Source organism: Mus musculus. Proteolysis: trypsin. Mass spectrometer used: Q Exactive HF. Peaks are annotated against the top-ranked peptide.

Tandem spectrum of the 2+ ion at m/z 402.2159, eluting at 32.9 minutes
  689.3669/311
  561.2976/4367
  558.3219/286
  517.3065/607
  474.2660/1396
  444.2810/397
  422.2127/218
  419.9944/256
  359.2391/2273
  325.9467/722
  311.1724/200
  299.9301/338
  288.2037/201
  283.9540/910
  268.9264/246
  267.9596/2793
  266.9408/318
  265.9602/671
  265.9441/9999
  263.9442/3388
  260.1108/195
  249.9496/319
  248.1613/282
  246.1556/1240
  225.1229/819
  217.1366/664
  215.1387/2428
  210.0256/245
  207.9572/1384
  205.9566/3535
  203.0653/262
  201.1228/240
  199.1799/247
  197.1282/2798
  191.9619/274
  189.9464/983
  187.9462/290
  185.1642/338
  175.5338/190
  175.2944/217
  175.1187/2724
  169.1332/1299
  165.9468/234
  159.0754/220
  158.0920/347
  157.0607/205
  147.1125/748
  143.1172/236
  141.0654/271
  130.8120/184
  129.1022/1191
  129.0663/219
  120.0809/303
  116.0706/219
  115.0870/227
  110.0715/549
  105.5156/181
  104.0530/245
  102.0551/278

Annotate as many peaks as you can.
- y1 +R, 175.1187
- y2 +A, 246.1556
- y3 +I, 359.2391
- y4 +D, 474.2660
- y5 +S, 561.2976
- y1-NH3, 158.0920
- b2-H2O, 225.1229
- a1, 102.0551
- a2, 215.1387

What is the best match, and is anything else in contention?
1. ELSDIAR, 0.90

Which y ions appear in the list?
y1, y2, y3, y4 and y5.